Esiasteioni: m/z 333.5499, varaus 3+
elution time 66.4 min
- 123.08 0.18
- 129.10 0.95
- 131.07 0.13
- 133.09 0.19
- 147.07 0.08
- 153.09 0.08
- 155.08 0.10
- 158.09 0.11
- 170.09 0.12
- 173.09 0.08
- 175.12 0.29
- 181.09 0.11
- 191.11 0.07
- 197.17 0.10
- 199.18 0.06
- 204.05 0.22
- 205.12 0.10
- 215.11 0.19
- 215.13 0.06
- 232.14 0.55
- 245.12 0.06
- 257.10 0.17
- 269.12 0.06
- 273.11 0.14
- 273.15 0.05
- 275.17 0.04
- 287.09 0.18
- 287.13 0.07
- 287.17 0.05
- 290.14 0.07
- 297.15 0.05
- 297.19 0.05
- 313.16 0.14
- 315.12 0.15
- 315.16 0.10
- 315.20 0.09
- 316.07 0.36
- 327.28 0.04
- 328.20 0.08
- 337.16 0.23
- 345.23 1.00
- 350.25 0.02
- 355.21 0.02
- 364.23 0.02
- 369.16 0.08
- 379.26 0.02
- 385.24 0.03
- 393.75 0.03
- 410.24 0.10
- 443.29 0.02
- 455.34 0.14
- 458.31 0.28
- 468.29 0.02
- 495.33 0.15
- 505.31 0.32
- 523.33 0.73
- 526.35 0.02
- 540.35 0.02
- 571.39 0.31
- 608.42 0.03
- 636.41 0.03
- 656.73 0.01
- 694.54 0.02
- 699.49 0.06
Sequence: EAVKLIIGR
Confidence: 0.99
PTMs: none
Calculated monoisotopic mass: 997.6284 Da
Explained intensity: 41%
Bond coverage: 6 of 8
Measured neutral mass: 997.628 Da
Order not fixed by the main ion series: E1-V3
Interpreted peaks:
- 123.08 0.18 <unassigned>
- 129.10 0.95 <unassigned>
- 131.07 0.13 <unassigned>
- 133.09 0.19 <unassigned>
- 147.07 0.08 <unassigned>
- 153.09 0.08 <unassigned>
- 155.08 0.10 <unassigned>
- 158.09 0.11 <y1-17>
- 170.09 0.12 <unassigned>
- 173.09 0.08 <a2>
- 175.12 0.29 <y1>
- 181.09 0.11 <unassigned>
- 191.11 0.07 <unassigned>
- 197.17 0.10 <unassigned>
- 199.18 0.06 <unassigned>
- 204.05 0.22 <unassigned>
- 205.12 0.10 <unassigned>
- 215.11 0.19 <y2-17>
- 215.13 0.06 <unassigned>
- 232.14 0.55 <y2>
- 245.12 0.06 <unassigned>
- 257.10 0.17 <unassigned>
- 269.12 0.06 <unassigned>
- 273.11 0.14 <unassigned>
- 273.15 0.05 <unassigned>
- 275.17 0.04 <unassigned>
- 287.09 0.18 <unassigned>
- 287.13 0.07 <unassigned>
- 287.17 0.05 <unassigned>
- 290.14 0.07 <unassigned>
- 297.15 0.05 <unassigned>
- 297.19 0.05 <unassigned>
- 313.16 0.14 <unassigned>
- 315.12 0.15 <unassigned>
- 315.16 0.10 <unassigned>
- 315.20 0.09 <unassigned>
- 316.07 0.36 <unassigned>
- 327.28 0.04 <unassigned>
- 328.20 0.08 <y3-17>
- 337.16 0.23 <unassigned>
- 345.23 1.00 <y3>
- 350.25 0.02 <y6^2>
- 355.21 0.02 <unassigned>
- 364.23 0.02 <unassigned>
- 369.16 0.08 <unassigned>
- 379.26 0.02 <unassigned>
- 385.24 0.03 <unassigned>
- 393.75 0.03 <unassigned>
- 410.24 0.10 <b4-18>
- 443.29 0.02 <unassigned>
- 455.34 0.14 <unassigned>
- 458.31 0.28 <y4>
- 468.29 0.02 <unassigned>
- 495.33 0.15 <unassigned>
- 505.31 0.32 <unassigned>
- 523.33 0.73 <b5-18>
- 526.35 0.02 <unassigned>
- 540.35 0.02 <unassigned>
- 571.39 0.31 <y5>
- 608.42 0.03 <unassigned>
- 636.41 0.03 <b6-18>
- 656.73 0.01 <unassigned>
- 694.54 0.02 <unassigned>
- 699.49 0.06 <y6>

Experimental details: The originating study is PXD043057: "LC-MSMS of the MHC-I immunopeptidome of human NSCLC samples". Source organism: Homo sapiens. Conditions of this sample: material: lung tumor tissue; clinical group: non-small cell lung carcinoma; extract: MHC class I immunoprecipitation (W6/32), eluted peptides. The samples were not digested with a protease. Run on orbitrap.